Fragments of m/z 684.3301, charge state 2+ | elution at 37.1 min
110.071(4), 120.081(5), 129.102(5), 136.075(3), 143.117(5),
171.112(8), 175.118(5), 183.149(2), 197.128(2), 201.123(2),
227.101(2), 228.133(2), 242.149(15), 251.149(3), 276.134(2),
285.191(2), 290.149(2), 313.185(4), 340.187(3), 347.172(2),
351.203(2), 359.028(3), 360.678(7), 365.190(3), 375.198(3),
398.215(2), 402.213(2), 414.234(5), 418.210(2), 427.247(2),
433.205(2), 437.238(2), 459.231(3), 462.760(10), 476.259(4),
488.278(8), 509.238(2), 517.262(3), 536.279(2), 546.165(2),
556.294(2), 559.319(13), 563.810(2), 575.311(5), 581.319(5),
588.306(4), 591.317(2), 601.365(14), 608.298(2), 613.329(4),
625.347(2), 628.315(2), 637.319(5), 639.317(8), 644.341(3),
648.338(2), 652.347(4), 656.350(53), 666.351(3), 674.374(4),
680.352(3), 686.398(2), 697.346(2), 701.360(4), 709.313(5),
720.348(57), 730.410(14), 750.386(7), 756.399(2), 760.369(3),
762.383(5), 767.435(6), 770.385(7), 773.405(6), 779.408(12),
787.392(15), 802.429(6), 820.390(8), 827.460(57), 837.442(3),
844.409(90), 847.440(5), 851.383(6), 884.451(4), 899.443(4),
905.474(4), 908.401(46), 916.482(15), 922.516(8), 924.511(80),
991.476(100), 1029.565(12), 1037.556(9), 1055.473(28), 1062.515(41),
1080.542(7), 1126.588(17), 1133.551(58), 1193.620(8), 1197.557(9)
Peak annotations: F immonium at 120.081, a2 at 143.117, b2 at 171.112, y1 at 175.118, b3 at 242.149, a4 at 285.191, b4 at 313.185, y6^2 at 360.678, y3-NH3 at 402.213, y4-NH3 at 459.231, y4 at 476.259, y6-CH4SO at 656.350, y6 at 720.348, y7-CH4SO at 787.392, y8-CH4SO at 844.409, y7 at 851.383, y8 at 908.401, y9-CH4SO at 991.476, y9 at 1055.473, y10-CH4SO at 1062.515, y11-CH4SO at 1133.551, y11 at 1197.557
Proposed sequence: AVAAFGMPM[+15.9949]GPFR
Confidence in the match: near certain
Formula: C62H94N16O15S2
Calculated mass: 1366.6526 Da
Mass error: -5.1 ppm
Explained intensity: 53%
Bonds covered: 8 of 12
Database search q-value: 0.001
From protein: 3-hydroxyacyl-CoA dehydrogenase (PPAR00522_LOCUS4198, A0A7S0UTE4)
Position in protein: 524-536
Neutral mass: 1366.646 Da
Residues whose order the peaks leave open: A1-V2, P8-M9, G10-F12
Further peaks fit a co-eluting peptide: GVGPEKDHIFLHLNHLPPELLAER, 4+, precursor 683.62. Ions: y3 at 375.198, y4 at 488.278, y5 at 601.365, y6 at 730.410, b8 at 820.390, y7 at 827.460, y8 at 924.511, b10 at 1080.542, b11 at 1193.620

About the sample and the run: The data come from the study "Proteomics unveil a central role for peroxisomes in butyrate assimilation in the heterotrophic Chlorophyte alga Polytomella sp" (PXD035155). Origin (species): Polytomella sp. SAG 198.80. Sample details: strain: SAG 198.80; material: cells; medium: HBP medium with butyrate (1 gC/L); time: exponential growth phase. Proteolysis: trypsin. Acquisition was done on Q Exactive HF.